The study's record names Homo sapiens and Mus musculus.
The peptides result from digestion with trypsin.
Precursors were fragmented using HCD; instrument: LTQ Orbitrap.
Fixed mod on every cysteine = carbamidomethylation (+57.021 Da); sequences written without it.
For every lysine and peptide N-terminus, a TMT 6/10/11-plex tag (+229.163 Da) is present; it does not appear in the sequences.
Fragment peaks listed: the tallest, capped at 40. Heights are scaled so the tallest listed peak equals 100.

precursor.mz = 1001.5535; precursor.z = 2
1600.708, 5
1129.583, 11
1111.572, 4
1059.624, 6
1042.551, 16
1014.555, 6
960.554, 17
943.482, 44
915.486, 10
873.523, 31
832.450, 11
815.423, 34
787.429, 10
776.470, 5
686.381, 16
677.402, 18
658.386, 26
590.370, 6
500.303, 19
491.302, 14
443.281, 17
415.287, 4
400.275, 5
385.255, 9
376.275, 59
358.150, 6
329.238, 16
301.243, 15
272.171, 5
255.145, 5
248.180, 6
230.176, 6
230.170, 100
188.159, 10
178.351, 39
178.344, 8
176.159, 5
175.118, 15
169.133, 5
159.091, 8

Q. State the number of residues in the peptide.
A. Length: 14 residues.

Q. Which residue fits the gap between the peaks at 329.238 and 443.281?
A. The spacing of 114.043 matches asparagine (N), whose residue mass is 114.043.

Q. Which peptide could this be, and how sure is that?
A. VNGWEQVSPVSVDK (firm)

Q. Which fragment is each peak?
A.
ion	m/z
imm(W)	159.091
intact tag	230.170
a1	301.243
b1	329.238
internal NGW	358.150
y1	376.275
a2	415.287
b2	443.281
y2	491.302
b3	500.303
y3	590.370
a4	658.386
y4	677.402
b4	686.381
y5	776.470
a5	787.429
b5	815.423
y6	873.523
a6	915.486
b6	943.482
y7	960.554
a7	1014.555
b7	1042.551
y8	1059.624
b8-H2O	1111.572
b8	1129.583

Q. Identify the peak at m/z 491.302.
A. m/z 491.302 corresponds to y2, i.e. the last 2 residues (DK), charge 1+.

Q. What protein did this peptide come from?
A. Intermembrane lipid transfer protein VPS13D (VPS13D, Q5THJ4, Homo sapiens), residues 2976 to 2989 (shared; other genes: 1).